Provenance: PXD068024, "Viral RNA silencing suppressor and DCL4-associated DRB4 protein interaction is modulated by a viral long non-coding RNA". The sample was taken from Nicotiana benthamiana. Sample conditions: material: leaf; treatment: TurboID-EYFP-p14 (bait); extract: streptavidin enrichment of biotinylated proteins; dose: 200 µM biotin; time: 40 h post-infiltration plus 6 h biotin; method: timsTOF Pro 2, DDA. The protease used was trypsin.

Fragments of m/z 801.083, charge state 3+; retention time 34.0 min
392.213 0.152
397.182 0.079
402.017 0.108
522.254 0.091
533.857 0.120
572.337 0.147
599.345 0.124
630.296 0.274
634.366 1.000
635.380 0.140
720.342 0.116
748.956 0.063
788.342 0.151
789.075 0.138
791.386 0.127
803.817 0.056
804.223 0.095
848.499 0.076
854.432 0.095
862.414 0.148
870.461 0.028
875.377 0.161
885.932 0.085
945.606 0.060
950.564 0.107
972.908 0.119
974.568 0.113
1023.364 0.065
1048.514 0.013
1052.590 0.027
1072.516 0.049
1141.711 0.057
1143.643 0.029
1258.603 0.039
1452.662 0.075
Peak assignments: [(572.337, "y11 2+"), (599.345, "y12-NH3 2+"), (634.366, "y6"), (848.499, "y8"), (1072.516, "b10"), (1143.643, "y11"), (1258.603, "b12"), (1452.662, "b14")]
Likeliest peptide: SADHLPPAPWDAPPTTLPPPPAR - uncertain
Neutral mass: 2400.227 Da